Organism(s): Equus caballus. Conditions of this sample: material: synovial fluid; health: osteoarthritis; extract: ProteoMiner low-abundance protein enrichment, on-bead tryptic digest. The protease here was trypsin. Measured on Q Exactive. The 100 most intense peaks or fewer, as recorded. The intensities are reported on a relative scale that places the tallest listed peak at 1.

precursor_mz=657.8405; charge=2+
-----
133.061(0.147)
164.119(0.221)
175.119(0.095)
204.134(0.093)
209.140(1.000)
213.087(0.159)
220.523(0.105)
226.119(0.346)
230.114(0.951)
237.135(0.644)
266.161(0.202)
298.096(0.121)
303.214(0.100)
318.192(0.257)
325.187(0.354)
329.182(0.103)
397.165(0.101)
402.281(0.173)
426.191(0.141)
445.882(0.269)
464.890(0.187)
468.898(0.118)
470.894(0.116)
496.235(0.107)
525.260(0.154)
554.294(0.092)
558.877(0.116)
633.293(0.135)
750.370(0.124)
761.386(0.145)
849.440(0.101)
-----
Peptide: HVVC[Carbamidomethyl]HKPQVPN
Probability: 99%
Runners-up: none close
Modified residues: carbamidomethylation on C4; Theoretical neutral mass: 1313.6663 Da; Cleavages seen: 7 of 10; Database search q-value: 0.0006; Organism: Equus caballus; Observed mass: 1313.666 Da; Cleavage: one end was not made by the enzyme; Residues the ladder does not order: H1-V2, V3-C4, P7-Q8
Peak annotations:
- 209.140: a_2
- 230.114: y_2
- 237.135: b_2
- 325.187: int. PQV
- 226.119: int. PQ
- 318.192: b_3-H2O
- 266.161: int. HK
- 213.087: y_2-NH3
- 525.260: int. VC[Carbamidomethyl]HK
- 133.061: y_1
- 761.386: b_6
- 426.191: int. C[Carbamidomethyl]HK
- 633.293: b_5
- 298.096: int. C[Carbamidomethyl]H
- 496.235: b_4
- 329.182: y_3
- 397.165: int. VC[Carbamidomethyl]H
- 554.294: y_5